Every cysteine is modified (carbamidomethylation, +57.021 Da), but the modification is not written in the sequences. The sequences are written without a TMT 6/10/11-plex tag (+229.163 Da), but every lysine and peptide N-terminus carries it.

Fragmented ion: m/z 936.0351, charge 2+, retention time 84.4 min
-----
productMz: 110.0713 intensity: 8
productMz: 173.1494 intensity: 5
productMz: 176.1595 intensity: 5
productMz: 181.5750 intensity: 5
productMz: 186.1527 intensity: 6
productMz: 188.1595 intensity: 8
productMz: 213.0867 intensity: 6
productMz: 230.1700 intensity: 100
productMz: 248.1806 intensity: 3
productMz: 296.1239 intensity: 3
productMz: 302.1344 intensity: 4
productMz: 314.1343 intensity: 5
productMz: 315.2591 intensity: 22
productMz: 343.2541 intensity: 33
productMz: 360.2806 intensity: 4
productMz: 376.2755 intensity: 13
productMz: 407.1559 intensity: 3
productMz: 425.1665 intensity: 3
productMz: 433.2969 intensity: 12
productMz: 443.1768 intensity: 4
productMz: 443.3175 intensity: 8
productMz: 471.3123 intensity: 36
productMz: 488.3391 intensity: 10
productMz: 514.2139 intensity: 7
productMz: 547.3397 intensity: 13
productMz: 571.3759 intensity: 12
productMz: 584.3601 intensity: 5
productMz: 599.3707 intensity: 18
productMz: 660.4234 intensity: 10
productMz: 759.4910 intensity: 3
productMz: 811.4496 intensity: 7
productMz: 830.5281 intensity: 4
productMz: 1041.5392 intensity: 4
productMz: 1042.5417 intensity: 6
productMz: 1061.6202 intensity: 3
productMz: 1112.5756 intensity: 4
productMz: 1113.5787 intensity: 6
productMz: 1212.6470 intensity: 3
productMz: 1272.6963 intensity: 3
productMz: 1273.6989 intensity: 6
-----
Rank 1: LQQPDTEAVLNGK (99%)
Mods: only the fixed ones | Theoretical neutral mass: 1870.0566 Da | Matched intensity: 79%
Fragment assignments:
213.0867  int(PD)
230.1700  tag ion
296.1239  int(PDT-H2O)
302.1344  int(TEA)
314.1343  int(PDT)
315.2591  a1
343.2541  b1
376.2755  y1
433.2969  y2
443.1768  int(PDTE)
443.3175  a2
471.3123  b2
514.2139  int(PDTEA)
547.3397  y3
571.3759  a3
599.3707  b3
660.4234  y4
759.4910  y5
811.4496  b5
830.5281  y6
1041.5392  b7
1112.5756  b8
1272.6963  y10

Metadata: This one is from Mus musculus. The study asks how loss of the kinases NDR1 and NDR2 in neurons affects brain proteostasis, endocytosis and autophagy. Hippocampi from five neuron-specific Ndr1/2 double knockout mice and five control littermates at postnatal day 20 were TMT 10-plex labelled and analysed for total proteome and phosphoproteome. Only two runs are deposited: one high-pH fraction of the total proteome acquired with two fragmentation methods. The sample: strain: C57BL/6J background; material: hippocampus; time: postnatal day 20; extract: total proteome (phospho-enrichment flow-through), high-pH reversed-phase fraction; tmt mix: 5 control and 5 Ndr1/2 double knockout hippocampi; fraction: high-pH fraction 4. The peptides result from digestion with trypsin. The instrument was Orbitrap Eclipse, and the fragmentation method was HCD.